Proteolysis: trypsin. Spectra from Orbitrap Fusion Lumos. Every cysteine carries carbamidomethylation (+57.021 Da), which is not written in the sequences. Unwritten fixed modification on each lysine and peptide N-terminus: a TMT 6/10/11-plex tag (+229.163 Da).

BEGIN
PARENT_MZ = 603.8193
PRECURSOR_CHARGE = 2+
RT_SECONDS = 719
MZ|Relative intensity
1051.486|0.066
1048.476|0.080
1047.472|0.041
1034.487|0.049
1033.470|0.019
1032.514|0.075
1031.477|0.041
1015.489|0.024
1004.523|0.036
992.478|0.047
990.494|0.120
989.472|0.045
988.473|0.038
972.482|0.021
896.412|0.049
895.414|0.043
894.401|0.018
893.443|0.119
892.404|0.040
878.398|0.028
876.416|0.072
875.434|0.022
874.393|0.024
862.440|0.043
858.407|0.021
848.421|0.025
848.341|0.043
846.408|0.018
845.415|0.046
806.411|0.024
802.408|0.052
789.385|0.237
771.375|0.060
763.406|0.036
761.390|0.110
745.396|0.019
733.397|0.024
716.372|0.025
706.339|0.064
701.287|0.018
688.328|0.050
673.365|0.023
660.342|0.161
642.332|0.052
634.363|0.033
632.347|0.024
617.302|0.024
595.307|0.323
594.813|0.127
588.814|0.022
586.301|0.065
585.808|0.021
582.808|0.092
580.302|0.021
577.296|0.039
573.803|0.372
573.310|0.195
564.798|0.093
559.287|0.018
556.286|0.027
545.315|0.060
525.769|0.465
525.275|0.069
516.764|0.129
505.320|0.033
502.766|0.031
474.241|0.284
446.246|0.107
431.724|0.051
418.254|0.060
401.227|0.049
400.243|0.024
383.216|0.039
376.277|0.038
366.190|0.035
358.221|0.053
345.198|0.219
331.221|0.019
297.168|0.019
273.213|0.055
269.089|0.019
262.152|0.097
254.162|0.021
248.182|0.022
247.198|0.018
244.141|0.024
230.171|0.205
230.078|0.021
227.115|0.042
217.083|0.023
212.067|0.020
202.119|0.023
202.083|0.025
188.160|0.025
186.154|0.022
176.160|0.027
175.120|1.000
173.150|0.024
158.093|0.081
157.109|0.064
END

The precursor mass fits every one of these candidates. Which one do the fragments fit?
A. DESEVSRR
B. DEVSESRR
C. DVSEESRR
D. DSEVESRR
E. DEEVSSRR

It's B: DEVSESRR.

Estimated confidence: 99%
Marked peaks:
y1	175.120
y2	331.221
y3	418.254
y6	733.397
y7	862.440
y7^2+	431.724
b1	345.198
b2	474.241
b3	573.310
b4	660.342
b5	789.385
b6	876.416
b7	1032.514
b7^2+	516.764
y1-H2O	157.109
y1-NH3	158.093
y3-H2O	400.243
y3-NH3	401.227
y5-NH3	617.302
y6-NH3	716.372
y7-NH3	845.415
b4-H2O	642.332
b5-H2O	771.375
b6-H2O	858.407
b7-NH3	1015.489
a2	446.246
a3	545.315
a4	632.347
a5	761.390
a6	848.421
a7	1004.523
parent-H2O^2+	594.813
parent-NH3^2+	595.307
internal SE	217.083
internal SR	244.141
whole tag	230.171